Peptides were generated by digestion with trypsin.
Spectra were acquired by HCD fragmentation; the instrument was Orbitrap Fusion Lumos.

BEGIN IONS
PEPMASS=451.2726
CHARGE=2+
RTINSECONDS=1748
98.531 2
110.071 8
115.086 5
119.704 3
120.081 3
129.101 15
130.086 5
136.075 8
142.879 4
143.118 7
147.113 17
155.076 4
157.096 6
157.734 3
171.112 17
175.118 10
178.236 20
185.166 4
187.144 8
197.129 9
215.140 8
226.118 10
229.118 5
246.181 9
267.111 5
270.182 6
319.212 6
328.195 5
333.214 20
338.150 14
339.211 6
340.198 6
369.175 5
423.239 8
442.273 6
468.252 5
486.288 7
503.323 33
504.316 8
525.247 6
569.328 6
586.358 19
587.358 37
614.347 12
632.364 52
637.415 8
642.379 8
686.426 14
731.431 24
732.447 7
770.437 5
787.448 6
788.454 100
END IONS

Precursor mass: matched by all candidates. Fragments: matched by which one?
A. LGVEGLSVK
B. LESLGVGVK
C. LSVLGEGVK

A
b and y ions matched in the spectrum: 10 for A, 3 for B and 3 for C.

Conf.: very strong
Ions assigned: 788.454 y8 | 632.364 y6 | 503.323 y5 | 731.431 y7 | 333.214 y3 | 171.112 b2 | 147.113 y1 | 129.101 y1-H2O | 614.347 y6-H2O | 246.181 y2 | 215.140 y4-NH3²⁺ | 143.118 a2 | 486.288 y5-NH3 | 270.182 b3 | 442.273 parent-H2O²⁺ | 569.328 b6 | 157.096 internal GV | 770.437 y8-H2O | 229.118 internal VE | 130.086 y1-NH3